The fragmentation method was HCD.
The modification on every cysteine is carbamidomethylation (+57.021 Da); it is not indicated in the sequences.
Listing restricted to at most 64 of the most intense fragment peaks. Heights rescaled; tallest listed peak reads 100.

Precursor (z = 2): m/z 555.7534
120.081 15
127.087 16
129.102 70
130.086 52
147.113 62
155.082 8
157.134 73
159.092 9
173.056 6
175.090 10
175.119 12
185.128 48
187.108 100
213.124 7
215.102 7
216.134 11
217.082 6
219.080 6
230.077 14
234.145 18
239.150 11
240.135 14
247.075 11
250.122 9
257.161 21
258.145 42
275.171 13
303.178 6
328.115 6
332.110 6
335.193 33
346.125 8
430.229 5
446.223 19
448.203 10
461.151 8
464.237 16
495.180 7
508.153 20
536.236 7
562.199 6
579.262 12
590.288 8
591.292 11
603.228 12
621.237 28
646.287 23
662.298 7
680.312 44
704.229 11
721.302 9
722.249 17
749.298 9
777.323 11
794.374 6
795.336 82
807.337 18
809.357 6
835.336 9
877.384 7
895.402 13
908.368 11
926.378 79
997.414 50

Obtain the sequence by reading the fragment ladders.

Precursor m/z 555.7534, charge 2+, neutral mass 1109.492 Da.

From a start of water plus a proton (19.018), the y ions read from the C-terminal end:
y1 147.113: +128.095 = K
y2 234.145: +87.032 = S
y3 335.193: +101.048 = T
y4 464.237: +129.044 = E
y5 579.262: +115.025 = D
y6 680.312: +101.050 = T
y7 795.336: +115.024 = D
y8 926.378: +131.042 = M
y9 997.414: +71.036 = A
Spacing between the final y ion and MH+: 113.09 = L/I

For the matched peptide, LAMDTDETSK, the calculated mass is 1109.491 Da. Note that the steps do not separate L from I.

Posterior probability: 99%
Peak labels: y1 (147.11), y2 (234.15), y3 (335.19), y4 (464.24), y5 (579.26), y6 (680.31), y7 (795.34), y8 (926.38), y9 (997.41), b2 (185.13), y1-H2O (129.10), y1-NH3 (130.09), y2-H2O (216.13), y4-H2O (446.22), y6-H2O (662.30), y7-H2O (777.32), y8-H2O (908.37), a2 (157.13), internal-DT (217.08), internal-MD-CO (219.08), internal-MD (247.08), internal-TDE-H2O (328.12), internal-DTD (332.11), internal-TDE (346.13), internal-DTDE (461.15)